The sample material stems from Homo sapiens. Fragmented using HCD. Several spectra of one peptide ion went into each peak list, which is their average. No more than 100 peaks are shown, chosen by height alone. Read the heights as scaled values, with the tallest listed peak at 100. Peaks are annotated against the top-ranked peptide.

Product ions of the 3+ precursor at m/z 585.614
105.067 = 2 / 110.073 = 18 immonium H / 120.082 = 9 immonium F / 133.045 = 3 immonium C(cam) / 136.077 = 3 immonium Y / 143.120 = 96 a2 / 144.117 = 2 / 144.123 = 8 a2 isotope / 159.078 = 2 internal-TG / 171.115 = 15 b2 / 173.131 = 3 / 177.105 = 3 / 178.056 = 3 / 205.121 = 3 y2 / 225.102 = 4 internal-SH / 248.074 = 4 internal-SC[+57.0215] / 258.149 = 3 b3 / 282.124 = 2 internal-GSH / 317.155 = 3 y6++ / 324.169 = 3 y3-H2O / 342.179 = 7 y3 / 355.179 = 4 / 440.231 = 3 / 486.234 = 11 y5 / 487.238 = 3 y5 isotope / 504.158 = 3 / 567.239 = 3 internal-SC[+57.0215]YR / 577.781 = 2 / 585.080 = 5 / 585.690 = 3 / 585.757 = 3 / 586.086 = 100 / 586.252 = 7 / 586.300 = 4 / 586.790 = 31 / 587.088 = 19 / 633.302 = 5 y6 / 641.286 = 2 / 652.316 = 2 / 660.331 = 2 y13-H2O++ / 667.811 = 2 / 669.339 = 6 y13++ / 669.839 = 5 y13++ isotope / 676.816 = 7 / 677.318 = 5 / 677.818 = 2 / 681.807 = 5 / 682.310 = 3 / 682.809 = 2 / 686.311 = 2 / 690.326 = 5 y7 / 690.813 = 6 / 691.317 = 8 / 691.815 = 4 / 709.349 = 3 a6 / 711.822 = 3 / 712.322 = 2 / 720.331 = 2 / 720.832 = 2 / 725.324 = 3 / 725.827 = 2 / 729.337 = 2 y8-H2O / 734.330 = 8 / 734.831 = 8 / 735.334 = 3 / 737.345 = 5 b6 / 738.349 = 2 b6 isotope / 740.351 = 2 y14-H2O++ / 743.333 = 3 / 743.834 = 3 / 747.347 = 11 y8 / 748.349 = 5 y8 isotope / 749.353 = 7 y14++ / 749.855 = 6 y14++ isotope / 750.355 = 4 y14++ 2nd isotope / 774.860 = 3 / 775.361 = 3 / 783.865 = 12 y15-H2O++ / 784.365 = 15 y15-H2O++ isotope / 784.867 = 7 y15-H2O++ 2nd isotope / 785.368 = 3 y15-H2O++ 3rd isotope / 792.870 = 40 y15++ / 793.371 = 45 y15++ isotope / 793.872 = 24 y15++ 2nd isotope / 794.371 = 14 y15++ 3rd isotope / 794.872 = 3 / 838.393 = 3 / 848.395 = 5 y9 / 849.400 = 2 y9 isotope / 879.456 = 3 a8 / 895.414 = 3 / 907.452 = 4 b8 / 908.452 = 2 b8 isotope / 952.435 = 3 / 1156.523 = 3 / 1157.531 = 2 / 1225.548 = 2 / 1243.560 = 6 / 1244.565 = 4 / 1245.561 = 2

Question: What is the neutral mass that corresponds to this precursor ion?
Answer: In daltons, 1753.820, from (m/z − 1.00728) × 3.

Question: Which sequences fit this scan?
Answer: GISC[+57.0215]YRGLTGGFGSHSV (prob. 0.99)